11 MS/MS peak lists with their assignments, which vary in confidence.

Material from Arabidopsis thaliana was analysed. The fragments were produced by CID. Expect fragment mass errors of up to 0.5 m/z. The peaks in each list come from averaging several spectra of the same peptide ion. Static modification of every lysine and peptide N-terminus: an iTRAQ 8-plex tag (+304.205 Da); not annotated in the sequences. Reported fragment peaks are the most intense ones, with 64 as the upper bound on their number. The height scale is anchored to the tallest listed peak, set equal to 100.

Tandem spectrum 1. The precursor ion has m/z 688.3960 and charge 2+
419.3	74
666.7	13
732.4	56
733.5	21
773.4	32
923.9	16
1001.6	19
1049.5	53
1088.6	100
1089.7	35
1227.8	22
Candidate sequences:
1) NIAEVGAEIR (probable, 90%)
Formula: C52[13C]7H102N17[15N]O19
Monoisotopic mass: 1374.7774 Da
Bond coverage: 4 of 9
From protein: Protein TOC75-3, chloroplastic (TOC75-3, Q9STE8)
Protein positions: 736-745
Fragment annotation:
  419.3 b_1
  732.4 b_4
  733.5 b_4 isotope
  773.4 y_7
  1088.6 b_8
  1089.7 b_8 isotope

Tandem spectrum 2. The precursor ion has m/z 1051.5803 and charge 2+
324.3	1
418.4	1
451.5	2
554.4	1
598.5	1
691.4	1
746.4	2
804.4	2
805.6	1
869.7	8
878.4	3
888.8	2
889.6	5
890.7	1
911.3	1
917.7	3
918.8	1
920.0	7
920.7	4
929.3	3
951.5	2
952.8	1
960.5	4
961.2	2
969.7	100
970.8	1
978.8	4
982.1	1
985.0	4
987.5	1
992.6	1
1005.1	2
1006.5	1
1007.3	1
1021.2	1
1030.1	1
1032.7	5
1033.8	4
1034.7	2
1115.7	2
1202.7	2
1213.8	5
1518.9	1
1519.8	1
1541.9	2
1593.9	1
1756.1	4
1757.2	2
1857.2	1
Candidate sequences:
1) VLLDGSPESPLETITVQ (probable, 90%)
Formula: C86[13C]7H156N21[15N]O32
Monoisotopic mass: 2101.1461 Da
Bond coverage: 6 of 16
From protein: D-3-phosphoglycerate dehydrogenase 1, chloroplastic (PGDH1, O49485)
Protein positions: 468-484
Fragment annotation:
  889.6 b_6
  890.7 b_6 isotope
  969.7 b_7-NH3 or y_9-H2O
  1115.7 b_8
  1202.7 b_9
  1213.8 y_11
  1541.9 b_12
  1756.1 b_14
  1757.2 b_14 isotope
  1857.2 b_15

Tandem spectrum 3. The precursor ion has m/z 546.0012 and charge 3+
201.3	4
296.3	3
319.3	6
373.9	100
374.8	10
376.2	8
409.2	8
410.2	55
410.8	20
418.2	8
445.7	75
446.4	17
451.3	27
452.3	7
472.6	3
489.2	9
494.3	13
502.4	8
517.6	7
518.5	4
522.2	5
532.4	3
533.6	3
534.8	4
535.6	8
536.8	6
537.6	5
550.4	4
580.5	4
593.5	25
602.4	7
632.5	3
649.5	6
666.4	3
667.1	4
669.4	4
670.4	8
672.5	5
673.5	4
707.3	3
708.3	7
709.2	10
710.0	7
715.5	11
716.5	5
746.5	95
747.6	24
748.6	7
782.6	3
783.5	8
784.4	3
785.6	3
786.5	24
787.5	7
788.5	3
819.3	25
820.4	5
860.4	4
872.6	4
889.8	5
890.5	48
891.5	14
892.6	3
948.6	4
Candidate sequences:
1) SADVAAAPVVK (confident, 99%)
Formula: C59[13C]14H126N18[15N]2O21
Monoisotopic mass: 1634.9817 Da
Bond coverage: 4 of 10
From protein: Patellin-1 (PATL1, Q56WK6)
Protein positions: 9-19
Fragment annotation:
  373.9 y_4(2+)
  410.2 b_6(2+)
  445.7 b_7(2+)
  451.3 y_1
  452.3 y_1 isotope
  494.3 b_8(2+)
  593.5 b_10(2+)
  649.5 y_3
  746.5 y_4
  747.6 y_4 isotope
  819.3 b_6
  820.4 b_6 isotope
  890.5 b_7
  891.5 b_7 isotope

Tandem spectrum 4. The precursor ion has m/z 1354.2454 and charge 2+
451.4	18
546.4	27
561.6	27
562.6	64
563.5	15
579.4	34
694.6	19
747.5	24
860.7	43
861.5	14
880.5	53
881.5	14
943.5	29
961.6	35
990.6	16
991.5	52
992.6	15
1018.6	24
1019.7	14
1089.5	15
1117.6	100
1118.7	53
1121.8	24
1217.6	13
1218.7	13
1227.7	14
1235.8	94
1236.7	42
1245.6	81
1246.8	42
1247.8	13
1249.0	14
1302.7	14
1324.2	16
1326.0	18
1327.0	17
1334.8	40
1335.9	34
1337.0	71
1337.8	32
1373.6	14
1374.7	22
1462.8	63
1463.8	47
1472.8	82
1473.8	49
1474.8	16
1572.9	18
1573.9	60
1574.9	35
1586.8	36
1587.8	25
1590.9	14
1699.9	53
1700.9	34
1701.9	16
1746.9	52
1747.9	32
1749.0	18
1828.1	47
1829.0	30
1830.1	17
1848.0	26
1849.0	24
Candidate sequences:
1) AGISNLTGVQGAVNIQGEDQK (confident, 99%)
Formula: C101[13C]14H195N33[15N]2O39
Monoisotopic mass: 2706.4762 Da
Bond coverage: 15 of 20
From protein: Fructose-1,6-bisphosphatase 1, chloroplastic (CFBP1, P25851)
Protein positions: 121-141
Fragment annotation:
  451.4 y_1
  546.4 b_3
  579.4 y_2
  694.6 y_3 or y_10-H2O(2+)
  747.5 b_5
  860.7 b_6
  861.5 b_6 isotope
  880.5 y_5
  881.5 y_5 isotope
  943.5 b_7-H2O
  961.6 b_7
  990.6 a_8 or y_6-H2O
  1018.6 b_8
  1019.7 b_8 isotope
  1117.6 b_9
  1118.7 b_9 isotope
  1121.8 y_7
  1217.6 y_8-H2O or a_10
  1227.7 b_10-H2O
  1235.8 y_8
  1236.7 y_8 isotope
  1245.6 b_10
  1302.7 b_11
  1334.8 y_9
  1335.9 y_9 isotope
  1373.6 b_12
  1462.8 y_11
  1463.8 y_11 isotope
  1472.8 b_13
  1473.8 b_13 isotope
  1572.9 y_12-H2O
  1586.8 b_14
  1587.8 b_14 isotope
  1590.9 y_12
  1699.9 b_15
  1700.9 b_15 isotope
  1746.9 y_14
  1747.9 y_14 isotope
  1828.1 b_16
  1829.0 b_16 isotope
  1848.0 y_15
  1849.0 y_15 isotope

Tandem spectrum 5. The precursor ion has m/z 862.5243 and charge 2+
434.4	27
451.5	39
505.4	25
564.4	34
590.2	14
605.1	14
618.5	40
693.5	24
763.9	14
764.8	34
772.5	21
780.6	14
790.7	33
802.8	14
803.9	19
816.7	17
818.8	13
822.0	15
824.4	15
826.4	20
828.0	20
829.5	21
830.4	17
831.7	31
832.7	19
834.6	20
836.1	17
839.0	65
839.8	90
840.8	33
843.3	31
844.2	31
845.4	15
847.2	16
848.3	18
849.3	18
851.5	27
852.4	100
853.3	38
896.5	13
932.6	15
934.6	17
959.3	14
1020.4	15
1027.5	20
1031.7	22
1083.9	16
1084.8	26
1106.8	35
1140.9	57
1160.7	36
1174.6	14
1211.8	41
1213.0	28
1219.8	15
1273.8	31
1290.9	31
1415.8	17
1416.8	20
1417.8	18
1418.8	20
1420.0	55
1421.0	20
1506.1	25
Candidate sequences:
1) EAITAAVAELK (confident, 99%)
Formula: C63[13C]14H134N18[15N]2O23
Monoisotopic mass: 1723.0341 Da
Bond coverage: 8 of 10
From protein: Asparagine--tRNA ligase, cytoplasmic 1 (SYNC1, Q9SW96)
Protein positions: 262-272
Fragment annotation:
  434.4 b_1
  451.5 y_1
  505.4 b_2
  564.4 y_2
  618.5 b_3
  693.5 y_3
  764.8 y_4
  772.5 b_5-H2O
  790.7 b_5
  934.6 y_6
  1031.7 b_8
  1106.8 y_8
  1160.7 b_9
  1219.8 y_9
  1273.8 b_10
  1290.9 y_10

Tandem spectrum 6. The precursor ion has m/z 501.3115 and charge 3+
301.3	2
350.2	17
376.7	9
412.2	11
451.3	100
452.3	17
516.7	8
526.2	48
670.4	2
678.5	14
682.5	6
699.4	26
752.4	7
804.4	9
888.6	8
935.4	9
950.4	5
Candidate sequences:
1) NLLSVGYK (probable, 90%)
Formula: C55[13C]14H116N16[15N]2O18
Monoisotopic mass: 1500.9125 Da
Bond coverage: 2 of 7
Fragment annotation:
  451.3 y_1
  452.3 y_1 isotope
  526.2 b_7(2+)
  888.6 b_6

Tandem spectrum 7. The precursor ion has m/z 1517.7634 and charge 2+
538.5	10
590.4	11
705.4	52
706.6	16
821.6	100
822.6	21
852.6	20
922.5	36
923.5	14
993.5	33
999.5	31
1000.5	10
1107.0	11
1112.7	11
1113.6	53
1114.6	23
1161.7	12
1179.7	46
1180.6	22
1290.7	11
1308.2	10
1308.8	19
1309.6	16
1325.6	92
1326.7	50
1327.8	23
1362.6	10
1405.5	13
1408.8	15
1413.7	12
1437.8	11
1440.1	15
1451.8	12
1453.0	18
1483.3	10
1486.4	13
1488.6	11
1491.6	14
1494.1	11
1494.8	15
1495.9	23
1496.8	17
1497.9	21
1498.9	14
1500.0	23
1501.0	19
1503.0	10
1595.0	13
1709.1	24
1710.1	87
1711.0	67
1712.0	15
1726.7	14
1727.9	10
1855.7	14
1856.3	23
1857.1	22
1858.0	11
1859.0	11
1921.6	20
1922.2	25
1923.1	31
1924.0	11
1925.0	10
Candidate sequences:
1) WVDFFNPDSQSVEWATPWSK (confident, 99%)
Formula: C129[13C]14H200N32[15N]2O39
Monoisotopic mass: 3033.5122 Da
Bond coverage: 13 of 19
Fragment annotation:
  538.5 y_2
  590.4 b_2
  705.4 b_3
  706.6 b_3 isotope
  821.6 y_4
  822.6 y_4 isotope
  852.6 b_4
  922.5 y_5
  923.5 y_5 isotope
  993.5 y_6
  999.5 b_5
  1000.5 b_5 isotope
  1113.6 b_6
  1114.6 b_6 isotope
  1161.7 y_7-H2O
  1179.7 y_7
  1180.6 y_7 isotope
  1290.7 y_8-H2O
  1308.8 y_8
  1325.6 b_8
  1326.7 b_8 isotope
  1494.8 y_10
  1710.1 y_12
  1711.0 y_12 isotope
  1726.7 b_12
  1922.2 y_14
  1923.1 y_14 isotope

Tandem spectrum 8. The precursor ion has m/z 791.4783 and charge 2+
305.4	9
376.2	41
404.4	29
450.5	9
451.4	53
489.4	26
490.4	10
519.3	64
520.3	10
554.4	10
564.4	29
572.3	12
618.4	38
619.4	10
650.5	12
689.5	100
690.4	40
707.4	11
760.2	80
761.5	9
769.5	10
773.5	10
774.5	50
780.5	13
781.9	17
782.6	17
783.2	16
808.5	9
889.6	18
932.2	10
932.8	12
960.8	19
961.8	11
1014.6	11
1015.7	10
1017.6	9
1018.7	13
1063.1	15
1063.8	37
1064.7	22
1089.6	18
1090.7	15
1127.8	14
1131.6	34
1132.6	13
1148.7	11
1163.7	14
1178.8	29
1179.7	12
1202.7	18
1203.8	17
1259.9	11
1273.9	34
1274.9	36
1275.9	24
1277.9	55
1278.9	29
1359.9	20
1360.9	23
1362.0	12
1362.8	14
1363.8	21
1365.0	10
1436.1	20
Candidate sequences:
1) VDMGTPILK (confident, 99%)
Formula: C57[13C]14H124N16[15N]2O19S
Monoisotopic mass: 1580.9421 Da
Bond coverage: 7 of 8
From protein: Diaminopimelate epimerase, chloroplastic (DAPF, Q9LFG2)
Protein positions: 194-202
Fragment annotation:
  376.2 a_1
  404.4 b_1
  451.4 y_1
  519.3 b_2
  520.3 b_2 isotope
  564.4 y_2
  650.5 b_3
  689.5 b_4-H2O
  690.4 b_4-H2O isotope
  707.4 b_4
  774.5 y_4
  782.6 precursor-H2O(2+)
  808.5 b_5
  932.8 y_6
  1018.7 b_7
  1063.8 y_7
  1064.7 y_7 isotope
  1131.6 b_8
  1132.6 b_8 isotope
  1178.8 y_8
  1179.7 y_8 isotope

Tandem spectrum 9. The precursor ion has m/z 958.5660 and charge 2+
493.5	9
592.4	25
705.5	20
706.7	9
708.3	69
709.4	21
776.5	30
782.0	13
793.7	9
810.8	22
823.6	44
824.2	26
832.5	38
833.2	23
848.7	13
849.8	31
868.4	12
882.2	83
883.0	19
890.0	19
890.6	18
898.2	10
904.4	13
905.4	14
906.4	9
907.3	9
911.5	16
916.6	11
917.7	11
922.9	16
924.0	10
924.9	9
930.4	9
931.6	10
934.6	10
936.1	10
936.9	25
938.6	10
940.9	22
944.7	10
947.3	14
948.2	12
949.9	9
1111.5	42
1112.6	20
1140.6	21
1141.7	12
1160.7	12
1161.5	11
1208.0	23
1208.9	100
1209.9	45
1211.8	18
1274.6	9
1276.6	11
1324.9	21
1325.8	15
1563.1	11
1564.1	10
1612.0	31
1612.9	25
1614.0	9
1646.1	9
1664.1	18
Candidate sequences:
1) GMVLAKPGSITPH (confident, 99%)
Formula: C72[13C]14H146N22[15N]2O22S
Monoisotopic mass: 1915.1175 Da
Bond coverage: 7 of 12
From protein: Elongation factor Tu, chloroplastic (TUFA, P17745)
Protein positions: 367-379
Fragment annotation:
  493.5 b_2
  592.4 b_3
  705.5 b_4
  706.7 b_4 isotope
  708.3 y_7
  709.4 y_7 isotope
  776.5 b_5
  832.5 b_11(2+)
  949.9 precursor-H2O(2+)
  1140.6 y_8
  1141.7 y_8 isotope
  1208.9 b_6
  1209.9 b_6 isotope
  1211.8 y_9
  1324.9 y_10
  1325.8 y_10 isotope
  1563.1 b_10
  1564.1 b_10 isotope
  1646.1 b_11-H2O
  1664.1 b_11

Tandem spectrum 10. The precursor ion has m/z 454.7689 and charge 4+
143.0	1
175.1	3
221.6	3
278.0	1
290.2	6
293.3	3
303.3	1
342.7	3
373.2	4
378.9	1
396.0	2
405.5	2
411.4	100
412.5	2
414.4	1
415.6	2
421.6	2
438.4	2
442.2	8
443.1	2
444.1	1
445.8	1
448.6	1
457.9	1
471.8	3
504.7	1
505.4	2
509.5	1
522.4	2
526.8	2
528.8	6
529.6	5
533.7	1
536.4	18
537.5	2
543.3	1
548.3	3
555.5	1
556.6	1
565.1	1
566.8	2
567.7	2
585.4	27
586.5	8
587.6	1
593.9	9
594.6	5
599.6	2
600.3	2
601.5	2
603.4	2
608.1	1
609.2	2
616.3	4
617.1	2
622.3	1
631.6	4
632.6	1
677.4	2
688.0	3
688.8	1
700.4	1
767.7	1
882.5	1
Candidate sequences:
1) HIEKDPALER (confident, 99%)
Formula: C66[13C]14H134N22[15N]2O23
Monoisotopic mass: 1815.0464 Da
Bond coverage: 5 of 9
Fragment annotation:
  175.1 y_1
  221.6 b_1(2+)
  293.3 y_5(2+)
  411.4 b_5(3+)
  442.2 b_1
  443.1 b_1 isotope
  566.8 y_7(2+)
  585.4 y_5
  586.5 y_5 isotope
  616.3 b_5(2+)
  631.6 y_8(2+)
  688.0 y_9(2+)

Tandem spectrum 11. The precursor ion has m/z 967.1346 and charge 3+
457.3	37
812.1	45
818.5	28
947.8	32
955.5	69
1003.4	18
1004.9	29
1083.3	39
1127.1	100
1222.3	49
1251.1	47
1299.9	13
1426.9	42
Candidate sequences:
1) ALSELAM(ox)DSSTTLNAAESSAGDGAGPR (possible, 60%)
Fragment annotation:
  457.3 y_5
  812.1 b_13-H2O(2+)
  818.5 b_5
  1003.4 y_11
  1004.9 b_17-H2O(2+)
  1127.1 b_20-H2O(2+)
  1222.3 b_22(2+)
  1251.1 b_23(2+)
  1426.9 b_11